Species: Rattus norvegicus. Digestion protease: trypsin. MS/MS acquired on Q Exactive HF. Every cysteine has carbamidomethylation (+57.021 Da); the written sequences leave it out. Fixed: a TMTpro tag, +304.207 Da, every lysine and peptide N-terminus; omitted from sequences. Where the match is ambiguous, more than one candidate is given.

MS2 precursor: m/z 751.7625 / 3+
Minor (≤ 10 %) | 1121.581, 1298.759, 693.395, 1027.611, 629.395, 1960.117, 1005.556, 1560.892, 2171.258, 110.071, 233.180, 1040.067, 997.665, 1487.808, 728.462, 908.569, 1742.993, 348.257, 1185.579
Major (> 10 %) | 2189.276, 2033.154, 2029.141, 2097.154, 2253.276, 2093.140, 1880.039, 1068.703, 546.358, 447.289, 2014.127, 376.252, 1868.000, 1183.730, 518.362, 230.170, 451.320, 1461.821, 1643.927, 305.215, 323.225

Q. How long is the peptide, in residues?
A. Peptide length = 12 residues.

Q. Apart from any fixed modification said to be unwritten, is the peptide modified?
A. Reportable modification: yes; oxidation on M4.

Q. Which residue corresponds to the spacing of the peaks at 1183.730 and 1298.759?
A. Between the peaks lies a gap of 115.029, matching aspartate (D), for which the residue mass is 115.027.

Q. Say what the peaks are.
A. 451.320 = y(1) +K | 997.665 = y(3) +NK | 1068.703 = y(4) +A | 1183.730 = y(5) +D | 1298.759 = y(6) +D | 1461.821 = y(7) +Y | 1560.892 = y(8) +V | 376.252 = b(1) +A | 447.289 = b(2) +A | 546.358 = b(3) +V | 693.395 = b(4) +M[Oxidation] | 1185.579 = b(8) | 1643.927 = y(9)-64 | 1742.993 = y(10)-64 | 629.395 = b(4)-64 | 728.462 = b(5)-64 | 1121.581 = b(8)-64 | 348.257 = a(1) | 518.362 = a(3) | 2253.276 = parent | 305.215 = tag ion

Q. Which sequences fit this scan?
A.
1) AAVM[Oxidation]VYDDANKK 99%